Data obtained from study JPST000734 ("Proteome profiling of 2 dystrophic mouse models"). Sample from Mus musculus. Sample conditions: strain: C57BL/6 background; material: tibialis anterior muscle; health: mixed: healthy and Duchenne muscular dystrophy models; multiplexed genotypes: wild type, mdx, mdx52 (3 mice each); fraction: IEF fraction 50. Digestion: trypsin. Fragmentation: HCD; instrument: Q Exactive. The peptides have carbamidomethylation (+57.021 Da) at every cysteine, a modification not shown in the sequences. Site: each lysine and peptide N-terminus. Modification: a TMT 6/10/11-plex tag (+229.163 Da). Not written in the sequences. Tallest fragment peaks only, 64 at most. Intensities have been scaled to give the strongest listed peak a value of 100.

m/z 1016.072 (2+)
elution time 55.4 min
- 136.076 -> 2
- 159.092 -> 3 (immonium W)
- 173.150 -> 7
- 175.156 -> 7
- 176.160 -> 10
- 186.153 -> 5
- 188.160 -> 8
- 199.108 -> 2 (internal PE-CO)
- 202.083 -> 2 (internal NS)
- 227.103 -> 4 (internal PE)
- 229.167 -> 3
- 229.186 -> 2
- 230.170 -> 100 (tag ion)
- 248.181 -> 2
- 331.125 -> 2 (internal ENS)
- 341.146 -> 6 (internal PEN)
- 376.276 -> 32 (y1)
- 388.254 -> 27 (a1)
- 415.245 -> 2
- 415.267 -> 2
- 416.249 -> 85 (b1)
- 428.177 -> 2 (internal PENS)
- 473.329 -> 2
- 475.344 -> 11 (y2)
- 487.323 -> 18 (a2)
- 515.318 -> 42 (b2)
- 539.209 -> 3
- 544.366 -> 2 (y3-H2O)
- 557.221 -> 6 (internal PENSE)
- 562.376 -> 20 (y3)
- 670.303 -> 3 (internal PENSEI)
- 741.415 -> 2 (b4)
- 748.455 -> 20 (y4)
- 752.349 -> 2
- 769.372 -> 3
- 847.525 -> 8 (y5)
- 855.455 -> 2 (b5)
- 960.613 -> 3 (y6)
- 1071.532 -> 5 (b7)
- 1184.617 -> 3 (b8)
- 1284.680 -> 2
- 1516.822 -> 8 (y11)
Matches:
#1 WVPENSEIVWSVK	near certain, 99%
Formula: C90[13C]8H149N19[15N]2O25 | Calculated mass: 2030.1243 Da | Share of listed intensity explained: 87% | Bond coverage: 10 of 12 | Organism: Mus musculus | Neutral mass: 2030.129 Da